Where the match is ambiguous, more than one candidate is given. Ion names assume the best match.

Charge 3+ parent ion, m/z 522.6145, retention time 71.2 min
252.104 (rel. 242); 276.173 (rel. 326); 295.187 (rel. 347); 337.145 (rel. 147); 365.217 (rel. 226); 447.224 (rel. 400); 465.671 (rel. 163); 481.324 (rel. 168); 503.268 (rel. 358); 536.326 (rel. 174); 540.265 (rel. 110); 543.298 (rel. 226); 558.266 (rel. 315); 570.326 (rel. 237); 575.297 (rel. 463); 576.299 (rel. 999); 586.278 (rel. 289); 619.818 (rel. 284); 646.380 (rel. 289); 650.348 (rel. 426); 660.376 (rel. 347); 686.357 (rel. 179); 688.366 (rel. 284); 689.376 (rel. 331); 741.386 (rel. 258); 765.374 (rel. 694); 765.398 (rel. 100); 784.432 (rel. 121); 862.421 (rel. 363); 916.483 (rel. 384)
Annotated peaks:
365.217	y3
650.348	y6
765.374	y7
575.297	b5
916.483	b8
558.266	b5-NH3
784.432	b7-NH3
Leading candidate: KGFQNLLDDGIAFK (90%)
PTMs: none; Monoisotopic mass: 1564.8249 Da; Intensity explained: 28%; From protein: Uncharacterized protein (SAMN05444388_11124, A0A1M5T826); Observed mass: 1564.822 Da; Order taken from the database: K1-N5, D9-I11, A12-K14

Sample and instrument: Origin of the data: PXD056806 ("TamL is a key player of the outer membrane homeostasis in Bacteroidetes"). The sample is from Flavobacterium johnsoniae. Recorded for this sample: medium: CYE medium. enzyme=trypsin. The mass spectrometer was timsTOF Pro.